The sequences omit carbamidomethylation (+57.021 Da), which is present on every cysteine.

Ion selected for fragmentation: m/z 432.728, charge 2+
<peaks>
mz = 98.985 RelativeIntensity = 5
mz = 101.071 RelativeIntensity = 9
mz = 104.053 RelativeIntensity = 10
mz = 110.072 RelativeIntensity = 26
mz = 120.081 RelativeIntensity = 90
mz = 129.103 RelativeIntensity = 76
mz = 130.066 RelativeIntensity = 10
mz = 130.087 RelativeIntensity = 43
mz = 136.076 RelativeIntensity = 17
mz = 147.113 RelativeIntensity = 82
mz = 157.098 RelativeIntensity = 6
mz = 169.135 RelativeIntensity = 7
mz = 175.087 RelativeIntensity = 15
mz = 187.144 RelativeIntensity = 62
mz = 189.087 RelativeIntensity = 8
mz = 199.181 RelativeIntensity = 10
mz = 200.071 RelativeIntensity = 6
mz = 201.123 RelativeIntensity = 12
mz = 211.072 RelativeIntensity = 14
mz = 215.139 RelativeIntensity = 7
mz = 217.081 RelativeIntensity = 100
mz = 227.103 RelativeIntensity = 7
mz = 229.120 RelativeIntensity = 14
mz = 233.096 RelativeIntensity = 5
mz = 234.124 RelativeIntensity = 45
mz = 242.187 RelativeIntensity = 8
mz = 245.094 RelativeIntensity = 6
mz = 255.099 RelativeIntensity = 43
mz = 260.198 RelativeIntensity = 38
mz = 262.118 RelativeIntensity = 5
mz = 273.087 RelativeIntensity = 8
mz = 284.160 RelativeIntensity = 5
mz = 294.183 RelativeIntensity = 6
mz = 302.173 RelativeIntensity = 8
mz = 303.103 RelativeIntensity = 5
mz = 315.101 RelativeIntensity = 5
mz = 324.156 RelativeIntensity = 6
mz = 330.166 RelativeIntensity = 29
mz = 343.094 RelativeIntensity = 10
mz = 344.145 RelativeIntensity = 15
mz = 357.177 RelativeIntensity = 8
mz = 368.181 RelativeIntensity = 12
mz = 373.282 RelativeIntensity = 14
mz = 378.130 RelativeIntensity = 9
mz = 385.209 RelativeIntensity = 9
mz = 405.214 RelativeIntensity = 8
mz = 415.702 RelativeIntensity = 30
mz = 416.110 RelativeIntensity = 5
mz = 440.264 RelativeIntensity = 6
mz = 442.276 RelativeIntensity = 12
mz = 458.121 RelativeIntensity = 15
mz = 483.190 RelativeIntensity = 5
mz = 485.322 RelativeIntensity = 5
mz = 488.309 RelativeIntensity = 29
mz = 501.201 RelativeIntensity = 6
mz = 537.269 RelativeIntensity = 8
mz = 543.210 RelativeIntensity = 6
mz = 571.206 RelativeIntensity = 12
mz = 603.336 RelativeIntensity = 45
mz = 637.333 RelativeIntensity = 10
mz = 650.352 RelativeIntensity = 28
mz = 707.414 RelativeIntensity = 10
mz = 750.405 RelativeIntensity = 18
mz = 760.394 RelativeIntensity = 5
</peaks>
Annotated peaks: 147.113 y1 +K, 260.198 y2 +L, 373.282 y3 +I, 488.309 y4 +D, 603.336 y5 +D, 302.173 y5^2+, 750.405 y6 +F, 262.118 b2 +NF, 129.103 y1-18, 130.087 y1-17, 242.187 y2-18, 245.094 b2-17, 234.124 a2, 344.145 internal DDI, 378.130 internal FDD, 120.081 imm F
Matches:
* NFDDILK 50%
* NFDDLLK 50%
Mass alone cannot separate the I and L versions.
Measured neutral mass: 863.441 Da

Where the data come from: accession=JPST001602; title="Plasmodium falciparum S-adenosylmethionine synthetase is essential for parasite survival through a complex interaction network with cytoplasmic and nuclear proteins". Sample conditions: organism: Plasmodium falciparum; strain: NF54; extract: streptavidin pull-down of biotinylated proteins; method: nanoLC-MS/MS Orbitrap Exploris 480 DDA positive mode. The peptides result from digestion with trypsin. Fragmentation was done with HCD.